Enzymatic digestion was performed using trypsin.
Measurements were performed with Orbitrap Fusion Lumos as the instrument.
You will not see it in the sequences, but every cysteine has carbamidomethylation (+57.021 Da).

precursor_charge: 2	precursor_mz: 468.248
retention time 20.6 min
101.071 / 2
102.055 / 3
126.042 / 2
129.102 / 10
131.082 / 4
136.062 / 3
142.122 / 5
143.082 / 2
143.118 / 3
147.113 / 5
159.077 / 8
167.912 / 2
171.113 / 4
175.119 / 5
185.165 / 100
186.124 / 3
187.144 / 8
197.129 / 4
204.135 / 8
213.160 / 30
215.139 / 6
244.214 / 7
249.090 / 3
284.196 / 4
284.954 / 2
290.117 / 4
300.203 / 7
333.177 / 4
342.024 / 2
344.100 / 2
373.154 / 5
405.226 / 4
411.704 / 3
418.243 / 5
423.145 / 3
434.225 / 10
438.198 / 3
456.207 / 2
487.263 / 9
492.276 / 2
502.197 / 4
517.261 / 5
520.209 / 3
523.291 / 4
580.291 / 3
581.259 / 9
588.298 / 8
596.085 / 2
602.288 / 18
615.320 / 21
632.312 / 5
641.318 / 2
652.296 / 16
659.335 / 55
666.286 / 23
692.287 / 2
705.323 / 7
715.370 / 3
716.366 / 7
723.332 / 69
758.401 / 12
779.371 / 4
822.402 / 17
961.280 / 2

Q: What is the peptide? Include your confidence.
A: IVAAM[Oxidation]TEGK [confident, 99%]

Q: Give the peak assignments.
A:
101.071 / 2 ?
102.055 / 3 E immonium
126.042 / 2 ?
129.102 / 10 y1-18
131.082 / 4 ?
136.062 / 3 ?
142.122 / 5 ?
143.082 / 2 internal-AA
143.118 / 3 internal-VA-28
147.113 / 5 y1
159.077 / 8 ?
167.912 / 2 ?
171.113 / 4 internal-VA
175.119 / 5 ?
185.165 / 100 a2
186.124 / 3 y2-18
187.144 / 8 ?
197.129 / 4 ?
204.135 / 8 y2
213.160 / 30 b2
215.139 / 6 ?
244.214 / 7 ?
249.090 / 3 internal-M[Oxidation]T
284.196 / 4 b3
284.954 / 2 ?
290.117 / 4 internal-AAM[Oxidation]
300.203 / 7 ?
333.177 / 4 y3
342.024 / 2 ?
344.100 / 2 ?
373.154 / 5 ?
405.226 / 4 ?
411.704 / 3 y8^2
418.243 / 5 ?
423.145 / 3 ?
434.225 / 10 y4
438.198 / 3 ?
456.207 / 2 ?
487.263 / 9 ?
492.276 / 2 ?
502.197 / 4 ?
517.261 / 5 y5-64
520.209 / 3 ?
523.291 / 4 ?
580.291 / 3 ?
581.259 / 9 y5
588.298 / 8 y6-64
596.085 / 2 ?
602.288 / 18 ?
615.320 / 21 ?
632.312 / 5 ?
641.318 / 2 ?
652.296 / 16 y6
659.335 / 55 y7-64
666.286 / 23 ?
692.287 / 2 ?
705.323 / 7 y7-18
715.370 / 3 ?
716.366 / 7 ?
723.332 / 69 y7
758.401 / 12 y8-64
779.371 / 4 ?
822.402 / 17 y8
961.280 / 2 ?

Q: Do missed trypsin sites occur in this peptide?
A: None present.

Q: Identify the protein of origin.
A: Adaptor protein (AP) family protein (EHI_013040, B1N2V8), residues 35 to 43.

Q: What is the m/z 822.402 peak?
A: m/z 822.402 corresponds to y8, i.e. the last 8 residues (VAAMTEGK), charge 1+.